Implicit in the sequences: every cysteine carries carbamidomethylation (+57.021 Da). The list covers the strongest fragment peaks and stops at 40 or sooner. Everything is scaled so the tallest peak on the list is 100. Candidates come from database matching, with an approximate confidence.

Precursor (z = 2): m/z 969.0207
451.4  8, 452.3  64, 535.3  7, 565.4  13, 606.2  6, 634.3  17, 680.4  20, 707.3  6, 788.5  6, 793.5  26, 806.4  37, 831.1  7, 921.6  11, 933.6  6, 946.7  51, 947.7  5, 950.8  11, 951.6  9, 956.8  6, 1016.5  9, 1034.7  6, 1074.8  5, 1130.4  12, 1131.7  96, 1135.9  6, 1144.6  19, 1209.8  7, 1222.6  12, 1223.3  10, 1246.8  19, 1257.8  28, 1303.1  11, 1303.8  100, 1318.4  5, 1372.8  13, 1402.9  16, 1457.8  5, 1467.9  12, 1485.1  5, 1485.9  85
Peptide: YIEEVGDPLQIDIPISK[Label:13C(6)15N(2)]
P(correct): 0.99
Bonds covered: 11 of 16
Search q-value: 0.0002
Neutral mass: 1936.027 Da
Order not fixed by the main ion series: Y1-I2, P14-K17
Assignments:
451.4  8 (?), 452.3  64 (y4), 535.3  7 (b4), 565.4  13 (y5), 606.2  6 (a5), 634.3  17 (b5), 680.4  20 (y6), 707.3  6 (?), 788.5  6 (b7-H2O), 793.5  26 (y7), 806.4  37 (b7), 831.1  7 (y15^2), 921.6  11 (y8), 933.6  6 (?), 946.7  51 (?), 947.7  5 (?), 950.8  11 (?), 951.6  9 (?), 956.8  6 (?), 1016.5  9 (b9), 1034.7  6 (y9), 1074.8  5 (?), 1130.4  12 (?), 1131.7  96 (y10), 1135.9  6 (?), 1144.6  19 (b10), 1209.8  7 (?), 1222.6  12 (?), 1223.3  10 (?), 1246.8  19 (y11), 1257.8  28 (b11), 1303.1  11 (?), 1303.8  100 (y12), 1318.4  5 (?), 1372.8  13 (b12), 1402.9  16 (y13), 1457.8  5 (a13), 1467.9  12 (?), 1485.1  5 (?), 1485.9  85 (b13)

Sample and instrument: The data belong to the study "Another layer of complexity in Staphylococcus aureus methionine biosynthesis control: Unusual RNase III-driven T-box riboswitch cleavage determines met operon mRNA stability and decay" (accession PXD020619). Species: Staphylococcus aureus subsp. aureus str. Newman. The sample: strain: Newman; material: cells; medium: chemically defined medium without methionine; treatment: methionine addition after methionine deprivation; dose: 10 mM methionine. The sample was digested using trypsin. Fragments were measured at unit resolution, so match them within 0.5 m/z.